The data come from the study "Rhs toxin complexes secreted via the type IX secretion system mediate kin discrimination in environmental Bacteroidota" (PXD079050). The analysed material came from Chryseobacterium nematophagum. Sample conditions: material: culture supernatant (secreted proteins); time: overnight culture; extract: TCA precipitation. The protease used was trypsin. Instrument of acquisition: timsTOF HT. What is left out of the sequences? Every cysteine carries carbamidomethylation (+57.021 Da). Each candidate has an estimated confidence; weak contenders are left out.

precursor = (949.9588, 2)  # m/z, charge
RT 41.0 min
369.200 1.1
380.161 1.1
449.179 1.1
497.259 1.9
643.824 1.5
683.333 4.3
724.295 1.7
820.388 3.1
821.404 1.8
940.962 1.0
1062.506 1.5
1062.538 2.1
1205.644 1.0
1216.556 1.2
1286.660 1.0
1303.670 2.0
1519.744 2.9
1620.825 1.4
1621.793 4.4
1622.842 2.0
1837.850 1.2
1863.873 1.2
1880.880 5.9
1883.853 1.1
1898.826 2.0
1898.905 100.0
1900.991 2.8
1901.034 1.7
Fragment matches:
369.200 y3
380.161 b3
449.179 b4-H2O
497.259 y4
643.824 y10-NH3²⁺
683.333 y5
724.295 b6
820.388 y6
940.962 precursor-H2O²⁺
1062.538 y8
1216.556 b10
1286.660 y10-NH3
1303.670 y10
1519.744 y12
1898.905 precursor
Top hit: FMTSEQLLEHWQGHR
Probability correct: 99%
Molecular formula: C84H123N25O24S
Calculated monoisotopic mass: 1897.8894 Da
Precursor mass error: +7.2 ppm
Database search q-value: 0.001
Source protein: Damage-inducible protein DinB (D1632_06835, A0A3M7LCU8)
Location: 11-25
Peptide ends: one end was not made by the enzyme